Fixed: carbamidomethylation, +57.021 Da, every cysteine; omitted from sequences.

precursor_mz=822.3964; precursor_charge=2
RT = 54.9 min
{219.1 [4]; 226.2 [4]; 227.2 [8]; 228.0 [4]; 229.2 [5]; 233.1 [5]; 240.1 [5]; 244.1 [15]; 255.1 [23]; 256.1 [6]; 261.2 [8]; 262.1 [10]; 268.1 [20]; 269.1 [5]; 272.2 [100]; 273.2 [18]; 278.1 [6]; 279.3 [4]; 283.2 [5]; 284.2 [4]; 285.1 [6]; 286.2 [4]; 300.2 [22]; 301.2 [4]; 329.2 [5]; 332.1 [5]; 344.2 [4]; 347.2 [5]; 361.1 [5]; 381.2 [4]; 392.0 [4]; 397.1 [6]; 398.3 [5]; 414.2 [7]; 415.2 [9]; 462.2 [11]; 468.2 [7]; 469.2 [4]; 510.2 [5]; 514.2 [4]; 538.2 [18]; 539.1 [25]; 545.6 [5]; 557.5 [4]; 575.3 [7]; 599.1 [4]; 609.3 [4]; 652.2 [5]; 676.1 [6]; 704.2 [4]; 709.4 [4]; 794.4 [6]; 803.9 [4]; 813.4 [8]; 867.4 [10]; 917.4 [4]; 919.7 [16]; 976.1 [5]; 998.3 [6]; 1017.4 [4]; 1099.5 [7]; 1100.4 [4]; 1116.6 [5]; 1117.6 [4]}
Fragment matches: y2 262.1, y3 361.1, y4 462.2, y5 575.3, y7 867.4, y9 1099.5, b2 300.2, y2-H2O 244.1, a2 272.2, prec-H2O²⁺ 813.4, y9 iso1 1100.4
Interpretation: WLMNTMYELTVDK - very high
Modified residues: none
Theoretical neutral mass: 1642.7735 Da
Bond coverage: 7 of 12
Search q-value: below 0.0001
Source protein: Uncharacterized N-acetyltransferase YkwB (ykwB, Q796K9)
Position in protein: 132-144
Species: Bacillus subtilis
Neutral mass: 1642.778 Da
Residues whose order the peaks leave open: W1-L2, M3-N4, T5-M6, Y7-E8, D12-K13

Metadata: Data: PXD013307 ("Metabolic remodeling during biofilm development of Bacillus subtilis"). Species: Bacillus subtilis subsp. subtilis NCIB 3610 = ATCC 6051 = DSM 10. Recorded for this sample: strain: NCIB 3610; material: pellicle biofilm cells; time: 32 h. Peptides were produced with trypsin as the protease. How were the ions fragmented? By HCD. Expect fragment mass errors of up to 0.5 m/z.